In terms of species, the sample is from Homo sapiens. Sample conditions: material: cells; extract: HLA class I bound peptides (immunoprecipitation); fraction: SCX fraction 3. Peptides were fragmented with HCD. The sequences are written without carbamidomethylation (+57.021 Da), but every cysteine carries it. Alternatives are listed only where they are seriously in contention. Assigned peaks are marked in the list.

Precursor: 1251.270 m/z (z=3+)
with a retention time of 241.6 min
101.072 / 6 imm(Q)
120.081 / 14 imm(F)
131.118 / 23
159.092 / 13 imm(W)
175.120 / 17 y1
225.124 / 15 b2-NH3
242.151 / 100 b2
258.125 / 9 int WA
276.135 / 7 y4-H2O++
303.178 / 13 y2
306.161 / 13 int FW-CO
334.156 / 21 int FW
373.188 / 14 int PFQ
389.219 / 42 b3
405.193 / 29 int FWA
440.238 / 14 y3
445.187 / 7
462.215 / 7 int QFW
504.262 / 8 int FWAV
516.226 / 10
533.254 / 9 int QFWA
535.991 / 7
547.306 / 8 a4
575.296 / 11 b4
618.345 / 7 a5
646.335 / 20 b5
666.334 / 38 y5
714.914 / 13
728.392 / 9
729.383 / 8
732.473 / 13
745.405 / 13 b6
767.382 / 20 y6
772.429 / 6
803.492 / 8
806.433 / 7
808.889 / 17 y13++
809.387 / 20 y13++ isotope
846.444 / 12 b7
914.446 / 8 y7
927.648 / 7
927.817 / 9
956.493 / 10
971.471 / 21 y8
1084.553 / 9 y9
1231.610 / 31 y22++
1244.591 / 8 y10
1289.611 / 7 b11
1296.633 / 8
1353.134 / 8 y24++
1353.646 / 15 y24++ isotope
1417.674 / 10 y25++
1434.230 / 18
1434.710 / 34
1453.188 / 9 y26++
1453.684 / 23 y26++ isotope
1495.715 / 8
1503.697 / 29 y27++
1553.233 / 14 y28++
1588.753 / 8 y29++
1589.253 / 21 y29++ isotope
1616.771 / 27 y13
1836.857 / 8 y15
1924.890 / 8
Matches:
* LQFWAVTAENEPSAGLLSGYPFQCLGFTPEHQR at M+1 [good, 90%]
Modifications: only the fixed ones | Backbone bonds with an ion: 20 of 32 | Source protein: Lysosomal acid glucosylceramidase (GBA1, P04062) | Location: 264-296 | Species: Homo sapiens | Residues whose order the peaks leave open: L1-Q2, N10-E11, P12-S18, G19-Y20, P21-Q23, P29-E30